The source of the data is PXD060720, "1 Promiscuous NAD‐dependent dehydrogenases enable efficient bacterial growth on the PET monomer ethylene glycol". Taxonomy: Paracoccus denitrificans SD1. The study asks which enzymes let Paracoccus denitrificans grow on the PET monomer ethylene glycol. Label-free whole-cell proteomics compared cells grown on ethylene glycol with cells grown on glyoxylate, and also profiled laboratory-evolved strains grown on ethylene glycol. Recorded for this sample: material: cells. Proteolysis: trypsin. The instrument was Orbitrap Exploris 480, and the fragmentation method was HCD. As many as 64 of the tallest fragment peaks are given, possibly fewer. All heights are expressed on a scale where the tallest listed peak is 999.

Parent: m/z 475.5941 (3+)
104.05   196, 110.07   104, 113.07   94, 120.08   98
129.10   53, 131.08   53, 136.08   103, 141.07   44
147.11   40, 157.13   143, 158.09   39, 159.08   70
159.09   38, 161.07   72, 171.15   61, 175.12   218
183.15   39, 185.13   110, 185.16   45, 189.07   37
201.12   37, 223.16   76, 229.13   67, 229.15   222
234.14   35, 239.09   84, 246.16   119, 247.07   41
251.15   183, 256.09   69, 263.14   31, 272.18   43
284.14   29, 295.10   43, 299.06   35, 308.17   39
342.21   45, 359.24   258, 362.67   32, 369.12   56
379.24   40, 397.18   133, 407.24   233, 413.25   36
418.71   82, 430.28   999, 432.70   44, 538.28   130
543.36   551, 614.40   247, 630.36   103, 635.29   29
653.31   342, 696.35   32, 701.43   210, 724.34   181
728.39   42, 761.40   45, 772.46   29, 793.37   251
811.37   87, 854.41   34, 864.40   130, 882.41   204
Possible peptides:
1) HLGVMDASAIALAR (0.99)
PTMs: none; Calculated mass: 1423.7606 Da; Error: -0.1 ppm; Matched intensity: 78%; Cleavages seen: 12 of 13; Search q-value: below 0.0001; Source protein: Uridylate kinase (pyrH, A1B965); Order not shown by the fragments: H1-L2
Identified fragments:
104.05 immonium M
110.07 immonium H
131.08 internal AS-CO
141.07 internal AS-H2O
157.13 internal AI-CO
158.09 y1-NH3
159.08 internal AS
175.12 y1
185.13 internal AI
223.16 a2
229.13 y2-NH3
246.16 y2
247.07 internal MD
251.15 b2
272.18 y5++
308.17 b3
342.21 y3-NH3
359.24 y3
362.67 b7++
379.24 a4
397.18 b8-H2O++
407.24 b4
413.25 y4-NH3
430.28 y4
432.70 b9-H2O++
538.28 b5
543.36 y5
614.40 y6
635.29 b6-H2O
653.31 b6
696.35 a7
701.43 y7
724.34 b7
793.37 b8-H2O
811.37 b8
854.41 a9
864.40 b9-H2O
882.41 b9